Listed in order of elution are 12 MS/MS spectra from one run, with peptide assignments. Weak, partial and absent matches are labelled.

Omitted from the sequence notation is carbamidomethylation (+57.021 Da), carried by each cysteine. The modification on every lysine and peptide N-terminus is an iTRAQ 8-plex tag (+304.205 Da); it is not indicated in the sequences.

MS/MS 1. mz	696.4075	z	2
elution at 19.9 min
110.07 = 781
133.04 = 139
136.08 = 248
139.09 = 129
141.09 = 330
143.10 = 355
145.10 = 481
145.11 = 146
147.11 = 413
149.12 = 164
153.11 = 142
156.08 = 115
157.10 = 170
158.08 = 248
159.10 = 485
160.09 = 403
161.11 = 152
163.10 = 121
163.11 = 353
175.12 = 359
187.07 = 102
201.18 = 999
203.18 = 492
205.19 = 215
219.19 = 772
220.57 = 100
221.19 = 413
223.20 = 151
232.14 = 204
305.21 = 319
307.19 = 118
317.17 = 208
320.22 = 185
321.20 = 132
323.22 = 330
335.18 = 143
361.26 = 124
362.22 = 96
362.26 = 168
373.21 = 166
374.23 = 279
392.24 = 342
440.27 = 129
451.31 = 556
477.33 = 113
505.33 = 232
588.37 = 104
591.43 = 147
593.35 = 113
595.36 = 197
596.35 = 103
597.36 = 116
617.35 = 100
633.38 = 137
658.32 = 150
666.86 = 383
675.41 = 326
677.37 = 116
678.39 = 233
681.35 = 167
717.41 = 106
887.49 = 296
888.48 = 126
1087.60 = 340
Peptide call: SLPDSHK
Conf.: good
Not ruled out: none
Modified residues: only the fixed ones; Share of listed intensity explained: 20%; Backbone bonds with an ion: 5 of 6; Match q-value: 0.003; Taxon: Penaeus vannamei; Cleavage: one end was not made by the enzyme
Matched peaks:
y1 +K	451.31
y2 +H	588.37
y3 +S	675.41
y5 +PD	887.49
b1 +S	392.24
b2 +L	505.33
b4 +PD	717.41
a2	477.33
imm H	110.07
tag ion	305.21

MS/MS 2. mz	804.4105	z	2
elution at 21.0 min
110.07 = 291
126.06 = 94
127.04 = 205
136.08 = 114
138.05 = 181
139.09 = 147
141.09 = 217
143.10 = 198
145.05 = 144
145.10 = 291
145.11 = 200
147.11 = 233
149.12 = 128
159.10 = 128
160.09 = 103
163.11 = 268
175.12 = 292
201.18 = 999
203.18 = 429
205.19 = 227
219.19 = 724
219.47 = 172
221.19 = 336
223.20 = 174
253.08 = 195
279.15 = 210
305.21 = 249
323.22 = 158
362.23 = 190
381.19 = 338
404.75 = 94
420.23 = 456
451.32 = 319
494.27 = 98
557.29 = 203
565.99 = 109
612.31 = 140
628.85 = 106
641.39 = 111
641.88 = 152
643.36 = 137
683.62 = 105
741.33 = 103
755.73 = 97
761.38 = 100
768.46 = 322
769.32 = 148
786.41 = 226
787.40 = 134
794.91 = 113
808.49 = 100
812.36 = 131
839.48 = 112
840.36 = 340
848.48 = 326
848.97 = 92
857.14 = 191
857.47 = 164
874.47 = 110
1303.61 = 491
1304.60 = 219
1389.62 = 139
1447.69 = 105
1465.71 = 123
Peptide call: GCSCAPGYK
Conf.: tentative
Not ruled out: none
Matched peaks:
y1 +K	451.32
y5	839.48
b1 +G	362.23
b4 +CSC	769.32
b5 +A	840.36
a2	494.27
a4	741.33
a5	812.36
imm Y	136.08
tag ion	305.21

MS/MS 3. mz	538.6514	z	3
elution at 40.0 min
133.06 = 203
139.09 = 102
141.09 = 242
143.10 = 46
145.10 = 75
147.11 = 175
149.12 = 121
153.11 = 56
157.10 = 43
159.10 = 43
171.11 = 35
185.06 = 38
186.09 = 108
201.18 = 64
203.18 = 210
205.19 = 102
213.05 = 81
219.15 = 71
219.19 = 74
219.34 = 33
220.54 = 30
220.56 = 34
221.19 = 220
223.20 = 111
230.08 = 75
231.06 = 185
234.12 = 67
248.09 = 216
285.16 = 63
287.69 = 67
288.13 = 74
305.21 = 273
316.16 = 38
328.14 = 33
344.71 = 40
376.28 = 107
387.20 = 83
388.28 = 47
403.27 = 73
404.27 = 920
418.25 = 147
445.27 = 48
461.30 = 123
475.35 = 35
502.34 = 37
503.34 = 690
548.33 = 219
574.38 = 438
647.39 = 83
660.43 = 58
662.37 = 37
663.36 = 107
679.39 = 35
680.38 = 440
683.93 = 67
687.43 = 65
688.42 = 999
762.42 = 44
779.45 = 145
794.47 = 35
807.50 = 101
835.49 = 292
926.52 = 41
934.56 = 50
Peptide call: VVANFVKDN
Conf.: firm
Not ruled out: none
Modified residues: only the fixed ones; Share of listed intensity explained: 67%; Backbone bonds with an ion: 8 of 8; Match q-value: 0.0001; Taxon: Penaeus vannamei; Cleavage: one end was not made by the enzyme
Matched peaks:
y1 +N	133.06
y2 +D	248.09
y3 +K	680.38
y4 +V	779.45
y5 +F	926.52
b1 +V	404.27
b2 +V	503.34
b3 +A	574.38
b4 +N	688.42
b5 +F	835.49
b6 +V	934.56
b7^2+ +K	683.93
y2-H2O	230.08
y2-NH3	231.06
y3-H2O	662.37
y3-NH3	663.36
y4-NH3	762.42
a1	376.28
a2	475.35
a4	660.43
a5	807.50
VA internal	171.11
AN internal	186.09
VAN internal	285.16
KD internal	548.33
VKD internal	647.39
FVKD internal	794.47
tag ion	305.21

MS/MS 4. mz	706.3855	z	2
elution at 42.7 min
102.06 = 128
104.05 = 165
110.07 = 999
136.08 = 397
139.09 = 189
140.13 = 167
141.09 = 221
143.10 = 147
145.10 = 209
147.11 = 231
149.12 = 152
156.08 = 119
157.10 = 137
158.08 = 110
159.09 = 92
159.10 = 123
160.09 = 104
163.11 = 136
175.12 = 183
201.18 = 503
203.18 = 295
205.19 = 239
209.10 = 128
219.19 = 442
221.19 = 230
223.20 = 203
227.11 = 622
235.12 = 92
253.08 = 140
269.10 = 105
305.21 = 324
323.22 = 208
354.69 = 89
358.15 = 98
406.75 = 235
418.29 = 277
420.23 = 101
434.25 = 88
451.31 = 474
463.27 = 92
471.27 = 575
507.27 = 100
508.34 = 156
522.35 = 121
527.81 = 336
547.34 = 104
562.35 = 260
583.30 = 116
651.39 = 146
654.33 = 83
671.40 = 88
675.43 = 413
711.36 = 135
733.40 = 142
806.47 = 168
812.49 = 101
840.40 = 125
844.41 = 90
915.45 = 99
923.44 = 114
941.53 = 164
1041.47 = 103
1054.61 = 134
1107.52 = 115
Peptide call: GTVIHELMHA
Conf.: firm
Not ruled out: none
Modified residues: only the fixed ones; Share of listed intensity explained: 34%; Backbone bonds with an ion: 7 of 9; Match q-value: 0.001; Cleavage: one end was not made by the enzyme
Matched peaks:
y2 +HA	227.11
y3 +M	358.15
b2 +GT	463.27
b3 +V	562.35
b4 +I	675.43
b5 +H	812.49
b5^2+	406.75
b6 +E	941.53
b6^2+	471.27
b7 +L	1054.61
b7^2+	527.81
y2-H2O	209.10
imm E	102.06
imm M	104.05
imm H	110.07

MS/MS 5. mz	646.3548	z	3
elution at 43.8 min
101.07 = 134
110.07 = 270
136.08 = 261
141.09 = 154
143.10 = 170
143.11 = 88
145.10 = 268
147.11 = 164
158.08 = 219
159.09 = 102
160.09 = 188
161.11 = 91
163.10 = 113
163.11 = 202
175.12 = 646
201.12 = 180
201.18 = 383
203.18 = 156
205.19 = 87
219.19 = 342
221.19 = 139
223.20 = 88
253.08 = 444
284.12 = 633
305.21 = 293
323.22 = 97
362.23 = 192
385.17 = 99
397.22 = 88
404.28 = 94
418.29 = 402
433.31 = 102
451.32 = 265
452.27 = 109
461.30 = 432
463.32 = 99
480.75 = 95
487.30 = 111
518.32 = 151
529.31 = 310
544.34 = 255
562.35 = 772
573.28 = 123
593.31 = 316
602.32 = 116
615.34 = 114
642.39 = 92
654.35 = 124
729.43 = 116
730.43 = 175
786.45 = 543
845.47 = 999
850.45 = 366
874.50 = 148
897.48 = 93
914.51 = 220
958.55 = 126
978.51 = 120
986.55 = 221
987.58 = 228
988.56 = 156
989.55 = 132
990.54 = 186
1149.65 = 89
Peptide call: GVTPADIQGSLGM[Oxidation]TLR isolated at M+1
Conf.: firm
Not ruled out: none
Modified residues: oxidation on M13; Share of listed intensity explained: 48%; Backbone bonds with an ion: 10 of 15; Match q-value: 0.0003
Matched peaks:
y1 +R	175.12
y5	593.31
y7^2+ +SL	397.22
y8 +G	850.45
y9 +Q	978.51
b1 +G	362.23
b2 +V	461.30
b3 +T	562.35
b5 +PA	730.43
b6 +D	845.47
b7 +I	958.55
y5-CH4SO	529.31
y6-CH4SO	642.39
y7-CH4SO	729.43
y8-CH4SO	786.45
y9-CH4SO	914.51
y9-H2O^2+	480.75
b3-H2O	544.34
a2	433.31
PAD internal	284.12
TPAD internal	385.17
imm Q	101.07

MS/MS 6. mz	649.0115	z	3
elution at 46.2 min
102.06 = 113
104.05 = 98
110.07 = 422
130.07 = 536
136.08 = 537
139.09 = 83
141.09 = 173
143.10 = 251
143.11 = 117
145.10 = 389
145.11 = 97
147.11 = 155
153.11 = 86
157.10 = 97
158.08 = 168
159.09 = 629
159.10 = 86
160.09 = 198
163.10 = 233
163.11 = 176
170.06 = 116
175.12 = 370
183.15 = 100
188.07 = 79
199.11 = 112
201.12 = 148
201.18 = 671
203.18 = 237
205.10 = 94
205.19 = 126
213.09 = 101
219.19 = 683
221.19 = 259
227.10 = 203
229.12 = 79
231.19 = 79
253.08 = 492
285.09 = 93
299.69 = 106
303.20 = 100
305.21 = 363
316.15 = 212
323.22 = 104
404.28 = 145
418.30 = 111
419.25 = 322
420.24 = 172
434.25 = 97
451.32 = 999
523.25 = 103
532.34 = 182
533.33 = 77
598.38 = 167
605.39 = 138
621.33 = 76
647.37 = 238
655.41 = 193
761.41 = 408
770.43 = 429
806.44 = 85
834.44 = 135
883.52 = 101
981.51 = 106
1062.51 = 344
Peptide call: NLN[Deamidated]NWDLN[Deamidated]GFK
Conf.: good
Not ruled out: N[Deamidated]LNNWDLN[Deamidated]GFK (speculative)
Same sequence; the site is what is uncertain.
Modified residues: deamidation on N3 and deamidation on N8; Share of listed intensity explained: 30%; Backbone bonds with an ion: 9 of 10; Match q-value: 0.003; Taxon: Penaeus vannamei
Matched peaks for the leading candidate:
y1 +K	451.32
y2 +F	598.38
y2^2+	299.69
y3 +G	655.41
y4 +N[Deamidated]	770.43
y5 +L	883.52
b1 +N	419.25
b2 +L	532.34
b3 +N[Deamidated]	647.37
b4 +N	761.41
b6 +WD	1062.51
y6-NH3	981.51
imm W	159.09

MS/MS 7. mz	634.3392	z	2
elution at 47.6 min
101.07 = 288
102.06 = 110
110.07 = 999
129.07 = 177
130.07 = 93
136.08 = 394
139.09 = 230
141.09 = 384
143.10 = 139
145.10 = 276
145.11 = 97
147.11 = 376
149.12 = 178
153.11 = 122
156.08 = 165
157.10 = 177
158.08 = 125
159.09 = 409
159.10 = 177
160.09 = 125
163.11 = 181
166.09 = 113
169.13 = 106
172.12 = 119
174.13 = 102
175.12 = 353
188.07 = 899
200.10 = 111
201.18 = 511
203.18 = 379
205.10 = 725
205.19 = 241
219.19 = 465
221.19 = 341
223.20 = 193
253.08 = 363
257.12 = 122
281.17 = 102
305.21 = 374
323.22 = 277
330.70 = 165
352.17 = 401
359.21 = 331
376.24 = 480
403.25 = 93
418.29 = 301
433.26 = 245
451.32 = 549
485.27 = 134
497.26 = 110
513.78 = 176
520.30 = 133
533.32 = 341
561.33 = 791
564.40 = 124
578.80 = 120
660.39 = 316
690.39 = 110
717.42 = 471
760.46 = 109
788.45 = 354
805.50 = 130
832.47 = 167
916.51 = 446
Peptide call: AGQVGAQFW
Conf.: firm
Not ruled out: none
Modified residues: only the fixed ones; Share of listed intensity explained: 31%; Backbone bonds with an ion: 8 of 8; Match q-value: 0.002; Taxon: Penaeus vannamei; Cleavage: one end was not made by the enzyme
Matched peaks:
y1 +W	205.10
y2 +F	352.17
b1 +A	376.24
b2 +G	433.26
b3 +Q	561.33
b4 +V	660.39
b5 +G	717.42
b6 +A	788.45
b7 +Q	916.51
a3	533.32
a6	760.46
GAQ internal	257.12
imm Q	101.07
imm W	159.09

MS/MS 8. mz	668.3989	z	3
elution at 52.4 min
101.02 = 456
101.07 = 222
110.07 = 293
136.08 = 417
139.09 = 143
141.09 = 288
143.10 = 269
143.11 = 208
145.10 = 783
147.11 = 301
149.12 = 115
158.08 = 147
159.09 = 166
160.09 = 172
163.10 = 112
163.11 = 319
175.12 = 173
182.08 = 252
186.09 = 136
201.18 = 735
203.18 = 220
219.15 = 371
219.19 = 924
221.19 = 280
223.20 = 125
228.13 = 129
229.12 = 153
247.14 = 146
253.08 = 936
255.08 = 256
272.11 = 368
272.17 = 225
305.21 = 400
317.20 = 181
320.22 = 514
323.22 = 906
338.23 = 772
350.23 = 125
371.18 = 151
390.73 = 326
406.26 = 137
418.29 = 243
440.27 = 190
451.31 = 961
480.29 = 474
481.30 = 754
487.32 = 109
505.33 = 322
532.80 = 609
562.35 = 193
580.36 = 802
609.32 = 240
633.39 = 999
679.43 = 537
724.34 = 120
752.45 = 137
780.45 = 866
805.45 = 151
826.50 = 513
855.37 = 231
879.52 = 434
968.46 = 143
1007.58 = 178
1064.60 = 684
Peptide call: TVQFVQGIFVEK
Conf.: firm
Not ruled out: none
Modified residues: only the fixed ones; Share of listed intensity explained: 32%; Backbone bonds with an ion: 11 of 11; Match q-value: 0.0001; Cleavage: one end was not made by the enzyme
Matched peaks:
y1 +K	451.31
y2 +E	580.36
y3 +V	679.43
y4 +F	826.50
b1 +T	406.26
b2 +V	505.33
b3 +Q	633.39
b4 +F	780.45
b5 +V	879.52
b6 +Q	1007.58
b7 +G	1064.60
y2-H2O	562.35
b2-H2O	487.32
a4	752.45
imm Q	101.07
tag ion	305.21

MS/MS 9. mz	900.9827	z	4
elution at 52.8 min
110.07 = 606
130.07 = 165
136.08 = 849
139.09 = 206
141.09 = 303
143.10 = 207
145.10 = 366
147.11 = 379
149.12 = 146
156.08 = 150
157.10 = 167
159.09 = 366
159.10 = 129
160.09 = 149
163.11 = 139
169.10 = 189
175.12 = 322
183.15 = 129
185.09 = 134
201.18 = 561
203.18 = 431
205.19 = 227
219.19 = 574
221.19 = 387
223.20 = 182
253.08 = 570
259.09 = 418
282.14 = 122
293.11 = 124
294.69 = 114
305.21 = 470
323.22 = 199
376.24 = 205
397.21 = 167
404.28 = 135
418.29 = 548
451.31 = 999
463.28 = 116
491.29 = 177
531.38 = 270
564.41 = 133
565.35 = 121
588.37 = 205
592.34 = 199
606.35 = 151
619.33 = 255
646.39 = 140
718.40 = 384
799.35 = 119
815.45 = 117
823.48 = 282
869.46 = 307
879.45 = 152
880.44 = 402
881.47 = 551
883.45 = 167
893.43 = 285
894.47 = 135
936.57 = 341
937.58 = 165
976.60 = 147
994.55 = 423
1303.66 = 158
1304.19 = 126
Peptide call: AENVYIPPSGYFGITAATGGLADDHDVLK isolated at M+1
Conf.: good
Not ruled out: none
Modified residues: only the fixed ones; Share of listed intensity explained: 29%; Backbone bonds with an ion: 8 of 28; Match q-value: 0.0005; Taxon: Penaeus vannamei
Matched peaks:
y1 +K	451.31
y2 +L	564.41
y15^2+	894.47
y23^2+	1303.66
y23^3+	869.46
b1 +A	376.24
b3 +EN	619.33
b4 +V	718.40
b5 +Y	881.47
b6 +I	994.55
PPS internal	282.14
imm H	110.07
imm Y	136.08

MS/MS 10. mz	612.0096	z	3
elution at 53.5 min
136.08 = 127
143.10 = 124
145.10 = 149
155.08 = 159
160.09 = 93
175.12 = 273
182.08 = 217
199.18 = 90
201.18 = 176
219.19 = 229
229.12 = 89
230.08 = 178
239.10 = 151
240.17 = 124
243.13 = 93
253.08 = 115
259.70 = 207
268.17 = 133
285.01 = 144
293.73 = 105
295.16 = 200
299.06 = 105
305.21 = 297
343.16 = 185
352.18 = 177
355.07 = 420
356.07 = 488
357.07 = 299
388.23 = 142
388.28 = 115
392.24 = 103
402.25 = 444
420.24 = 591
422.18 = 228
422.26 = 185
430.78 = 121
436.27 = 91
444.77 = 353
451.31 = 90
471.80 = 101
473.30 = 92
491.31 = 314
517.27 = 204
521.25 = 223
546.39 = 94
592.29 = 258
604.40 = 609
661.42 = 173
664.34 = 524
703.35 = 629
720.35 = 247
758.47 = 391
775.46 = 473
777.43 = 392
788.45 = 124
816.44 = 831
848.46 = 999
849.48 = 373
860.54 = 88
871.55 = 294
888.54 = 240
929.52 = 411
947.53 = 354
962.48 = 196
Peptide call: SVLPGILEQAVSCR isolated at M+1
Conf.: firm
Not ruled out: none
Modified residues: only the fixed ones; Share of listed intensity explained: 22%; Backbone bonds with an ion: 10 of 13; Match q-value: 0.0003; Taxon: Penaeus vannamei
Matched peaks:
y1 +R	175.12
y3 +SC	422.18
y4 +V	521.25
y5 +A	592.29
y6 +Q	720.35
y8 +LE	962.48
b1 +S	392.24
b2 +V	491.31
b3 +L	604.40
b5 +PG	758.47
b6 +I	871.55
b2-H2O	473.30
tag ion	305.21

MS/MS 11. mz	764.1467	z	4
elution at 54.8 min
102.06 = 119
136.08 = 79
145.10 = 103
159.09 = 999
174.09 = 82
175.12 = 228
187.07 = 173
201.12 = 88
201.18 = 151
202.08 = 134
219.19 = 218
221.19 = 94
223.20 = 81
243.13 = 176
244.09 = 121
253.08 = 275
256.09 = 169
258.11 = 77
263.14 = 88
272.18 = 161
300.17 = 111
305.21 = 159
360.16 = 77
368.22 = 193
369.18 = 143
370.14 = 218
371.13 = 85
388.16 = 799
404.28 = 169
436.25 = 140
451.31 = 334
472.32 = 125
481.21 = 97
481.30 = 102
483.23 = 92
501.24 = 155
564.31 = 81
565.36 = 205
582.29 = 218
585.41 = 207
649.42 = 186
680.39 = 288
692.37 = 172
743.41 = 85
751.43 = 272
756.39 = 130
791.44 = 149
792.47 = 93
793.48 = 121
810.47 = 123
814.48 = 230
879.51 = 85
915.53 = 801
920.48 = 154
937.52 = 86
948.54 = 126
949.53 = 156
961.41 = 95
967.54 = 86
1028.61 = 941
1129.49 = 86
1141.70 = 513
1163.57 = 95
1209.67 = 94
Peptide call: MQQVENELDQVQEQLSVAN[Deamidated]NK
Conf.: firm
Not ruled out: none
Modified residues: deamidation on N19; Share of listed intensity explained: 17%; Backbone bonds with an ion: 11 of 20; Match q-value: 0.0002; Taxon: Penaeus vannamei
Matched peaks:
y1 +K	451.31
y2 +N	565.36
y3 +N[Deamidated]	680.39
y4 +A	751.43
y6 +SV	937.52
b1 +M	436.25
b2 +Q	564.31
b3 +Q	692.37
b4 +V	791.44
b5 +E	920.48
b7 +NE	1163.57
imm E	102.06

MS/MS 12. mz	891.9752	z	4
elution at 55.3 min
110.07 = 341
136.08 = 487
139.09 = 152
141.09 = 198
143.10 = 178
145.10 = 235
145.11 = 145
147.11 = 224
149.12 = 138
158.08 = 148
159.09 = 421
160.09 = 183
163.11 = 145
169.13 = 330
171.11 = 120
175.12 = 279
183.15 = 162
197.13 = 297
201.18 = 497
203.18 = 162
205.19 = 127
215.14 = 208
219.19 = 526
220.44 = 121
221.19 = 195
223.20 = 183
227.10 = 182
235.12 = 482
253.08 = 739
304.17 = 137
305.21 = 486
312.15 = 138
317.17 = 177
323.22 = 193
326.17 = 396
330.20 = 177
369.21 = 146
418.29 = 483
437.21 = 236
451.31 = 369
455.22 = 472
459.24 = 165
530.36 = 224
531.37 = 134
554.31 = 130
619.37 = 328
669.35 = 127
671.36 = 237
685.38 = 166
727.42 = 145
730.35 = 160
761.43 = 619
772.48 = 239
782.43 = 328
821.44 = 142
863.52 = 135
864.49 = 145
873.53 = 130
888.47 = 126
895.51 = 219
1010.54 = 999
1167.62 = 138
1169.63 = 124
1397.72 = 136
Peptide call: LSNYLDPVEELSWDKPIVQGFAPHTT
Conf.: good
Not ruled out: none
Modified residues: only the fixed ones; Share of listed intensity explained: 32%; Backbone bonds with an ion: 8 of 25; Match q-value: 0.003; Cleavage: one end was not made by the enzyme
Matched peaks:
y4	455.22
y7 +GFA	730.35
y11	1167.62
b1 +L	418.29
b3 +SN	619.37
b4 +Y	782.43
b5 +L	895.51
b6 +D	1010.54
y4-H2O	437.21
DPV internal	312.15
LDP internal	326.17
SWDK internal	821.44
imm H	110.07
imm Y	136.08
imm W	159.09

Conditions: Material from Penaeus vannamei was analysed. Conditions of this sample: material: hepatopancreas; treatment: white spot syndrome virus infection; time: 12 h post infection. Proteins were proteolysed with trypsin. These spectra were measured on Q Exactive HF.